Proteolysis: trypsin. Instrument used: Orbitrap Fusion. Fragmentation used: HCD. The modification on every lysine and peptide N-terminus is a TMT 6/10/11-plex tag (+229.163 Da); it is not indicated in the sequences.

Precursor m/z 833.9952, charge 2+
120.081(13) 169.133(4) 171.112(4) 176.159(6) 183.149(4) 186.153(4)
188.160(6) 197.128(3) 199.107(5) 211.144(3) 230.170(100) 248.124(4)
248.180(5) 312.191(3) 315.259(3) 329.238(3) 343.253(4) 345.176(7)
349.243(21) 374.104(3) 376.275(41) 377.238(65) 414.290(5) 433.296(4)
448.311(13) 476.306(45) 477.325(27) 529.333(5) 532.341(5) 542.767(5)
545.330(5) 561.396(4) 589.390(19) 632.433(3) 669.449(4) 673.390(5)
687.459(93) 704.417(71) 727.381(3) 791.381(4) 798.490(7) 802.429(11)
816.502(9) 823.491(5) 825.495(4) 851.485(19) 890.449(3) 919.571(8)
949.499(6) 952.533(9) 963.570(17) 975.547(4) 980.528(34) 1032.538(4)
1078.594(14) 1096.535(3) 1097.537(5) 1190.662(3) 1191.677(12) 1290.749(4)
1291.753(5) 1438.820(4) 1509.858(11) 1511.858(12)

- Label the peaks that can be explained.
  230.170 (cleaved tag), 687.459 (y4), 704.417 (b4), 377.238 (b1), 476.306 (b2), 376.275 (y1), 980.528 (b6), 477.325 (y2), 349.243 (a1), 589.390 (b3), 851.485 (b5), 963.570 (y6), 1078.594 (y7), 120.081 (Imm-F), 448.311 (a2), 1191.677 (y8), 952.533 (a6), 816.502 (y5), 798.490 (y5-H2O), 823.491 (a5), 1291.753 (y9 isotope), 183.149 (int PL-CO), 1290.749 (y9), 669.449 (y4-H2O), 561.396 (a3), 211.144 (int PL), 312.191 (int PLT), 1190.662 (b8)

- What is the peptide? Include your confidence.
  FVLDFEPLTK
Confidence in the match: high, 99%

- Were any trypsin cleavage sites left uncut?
  The peptide contains none.